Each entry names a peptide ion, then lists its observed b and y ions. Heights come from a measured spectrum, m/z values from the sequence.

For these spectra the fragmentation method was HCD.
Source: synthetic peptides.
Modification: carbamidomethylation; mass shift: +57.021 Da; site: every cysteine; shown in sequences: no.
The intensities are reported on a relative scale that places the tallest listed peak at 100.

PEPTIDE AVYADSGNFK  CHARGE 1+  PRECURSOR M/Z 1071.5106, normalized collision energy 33
147.11(10.0) (y1)
171.11(16.0) (b2)
294.18(40.0) (y2)
334.18(41.0) (b3)
405.21(13.0) (b4)
408.22(30.0) (y3)
465.25(51.0) (y4)
520.24(10.0) (b5)
552.28(100.0) (y5)
607.27(8.0) (b6)
664.29(8.0) (b7)
667.30(37.0) (y6)
738.34(36.0) (y7)
778.34(10.0) (b8)
901.41(38.0) (y8)
925.41(5.0) (b9)

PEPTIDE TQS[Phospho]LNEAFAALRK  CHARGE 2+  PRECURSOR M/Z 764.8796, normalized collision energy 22
147.11(10.0) (y1)
230.11(35.0) (b2)
303.21(21.0) (y2)
397.11(20.0) (b3)
416.30(23.0) (y3)
487.34(27.0) (y4)
558.37(40.0) (y5)
566.83(10.0) (y10²⁺)
624.24(11.0) (b5)
650.33(100.0) (y11²⁺)
691.83(28.0) (b12²⁺)
705.44(39.0) (y6)
714.36(8.0) (y12²⁺)
753.28(20.0) (b6)
776.48(50.0) (y7)
824.32(4.0) (b7)
905.52(22.0) (y8)
971.39(6.0) (b8)
1019.56(37.0) (y9)
1113.46(6.0) (b10)
1132.65(21.0) (y10)
1299.65(21.0) (y11)
1382.65(7.0) (b12)

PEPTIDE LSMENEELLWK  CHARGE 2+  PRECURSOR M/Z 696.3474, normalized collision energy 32
147.11(49.0) (y1)
201.12(65.0) (b2)
332.16(4.0) (b3)
333.19(100.0) (y2)
446.28(57.0) (y3)
461.21(7.0) (b4)
466.25(3.0) (y7²⁺)
559.36(40.0) (y4)
596.29(9.0) (y9²⁺)
688.40(38.0) (y5)
817.45(32.0) (y6)
833.33(9.0) (b7)
931.49(97.0) (y7)
946.42(7.0) (b8)
1060.53(98.0) (y8)
1191.57(59.0) (y9)
1278.60(60.0) (y10)

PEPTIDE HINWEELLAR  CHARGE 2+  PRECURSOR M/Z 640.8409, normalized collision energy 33
175.12(9.0) (y1)
246.16(3.0) (y2)
251.15(62.0) (b2)
301.19(1.0) (y5²⁺)
359.24(2.0) (y3)
365.19(5.0) (b3)
472.32(7.0) (y4)
551.27(2.0) (b4)
601.37(9.0) (y5)
680.32(2.0) (b5)
730.41(11.0) (y6)
809.36(3.0) (b6)
916.49(18.0) (y7)
922.44(3.0) (b7)
1030.53(100.0) (y8)
1035.53(1.0) (b8)
1143.62(24.0) (y9)

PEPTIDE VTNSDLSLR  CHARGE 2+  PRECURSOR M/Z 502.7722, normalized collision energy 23
175.12(3.0) (y1)
201.12(44.0) (b2)
288.20(2.0) (y2)
315.17(3.0) (b3)
375.24(9.0) (y3)
402.20(4.0) (b4)
402.71(10.0) (y7²⁺)
453.24(23.0) (y8²⁺)
488.32(11.0) (y4)
517.23(4.0) (b5)
603.35(15.0) (y5)
630.31(1.0) (b6)
690.38(29.0) (y6)
804.42(100.0) (y7)
905.47(28.0) (y8)

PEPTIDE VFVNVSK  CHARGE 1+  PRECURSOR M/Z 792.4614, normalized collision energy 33
147.11(7.0) (y1)
234.14(39.0) (y2)
247.14(100.0) (b2)
333.21(23.0) (y3)
346.21(39.0) (b3)
447.26(43.0) (y4)
460.26(71.0) (b4)
546.32(26.0) (y5)
559.32(23.0) (b5)
646.36(4.0) (b6)
693.39(11.0) (y6)

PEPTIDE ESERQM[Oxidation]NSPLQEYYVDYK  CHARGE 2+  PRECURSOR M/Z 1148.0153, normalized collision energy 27
147.11(6.8) (y1)
310.18(100.0) (y2)
425.20(32.9) (y3)
524.27(20.5) (y4)
687.33(24.7) (y5)
723.32(12.3) (b12²⁺)
804.85(8.2) (b13²⁺)
850.40(12.3) (y6)
886.38(11.0) (b14²⁺)
891.36(5.5) (b7)
935.92(8.2) (b15²⁺)
975.46(12.3) (y15²⁺)
978.39(15.1) (b8)
979.44(6.8) (y7)
993.43(19.2) (b16²⁺)
1074.96(6.8) (b17²⁺)
1075.45(5.5) (b9)
1083.49(11.0) (y17²⁺)
1107.50(50.7) (y8)
1188.53(11.0) (b10)
1316.59(11.0) (b11)
1317.64(12.3) (y10)
1445.63(16.4) (b12)
1608.70(9.6) (b13)
1771.76(6.8) (b14)
1870.83(6.8) (b15)
1985.85(30.1) (b16)

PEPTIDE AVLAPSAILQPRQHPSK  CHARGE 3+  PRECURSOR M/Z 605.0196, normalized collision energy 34
147.11(16.0) (y1)
171.11(42.0) (b2)
234.14(4.0) (y2)
284.20(36.0) (b3)
331.20(35.0) (y3)
355.23(8.0) (b4)
468.26(2.0) (y4)
545.81(5.0) (y9²⁺)
596.32(3.0) (y5)
602.35(4.0) (y10²⁺)
637.87(12.0) (y11²⁺)
681.39(22.0) (y12²⁺)
729.91(100.0) (y13²⁺)
765.43(27.0) (y14²⁺)
821.97(15.0) (y15²⁺)
849.47(31.0) (y7)
977.53(12.0) (y8)
1090.61(18.0) (y9)
1203.70(5.0) (y10)
1274.73(2.0) (y11)
1361.76(3.0) (y12)

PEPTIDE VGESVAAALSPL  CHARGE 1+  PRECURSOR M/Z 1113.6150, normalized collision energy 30
157.10(7.0) (b2)
229.15(100.0) (y2)
286.14(36.0) (b3)
316.19(41.0) (y3)
373.17(52.0) (b4)
472.24(20.0) (b5)
543.28(35.0) (b6)
571.34(5.0) (y6)
614.31(58.0) (b7)
685.35(97.0) (b8)
798.44(39.0) (b9)
885.47(25.0) (b10)
982.52(5.0) (b11)

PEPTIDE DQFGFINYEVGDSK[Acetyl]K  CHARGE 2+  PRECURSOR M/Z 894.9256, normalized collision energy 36
147.11(9.0) (y1)
244.09(100.0) (b2)
317.22(38.0) (y2)
391.16(12.0) (b3)
404.25(55.0) (y3)
448.18(17.0) (b4)
519.28(20.0) (y4)
576.30(72.0) (y5)
595.25(8.0) (b5)
675.37(53.0) (y6)
804.41(30.0) (y7)
967.47(23.0) (y8)
1081.52(37.0) (y9)
1194.60(17.0) (y10)
1341.67(3.0) (y11)
1398.69(10.0) (y12)
1545.76(2.0) (y13)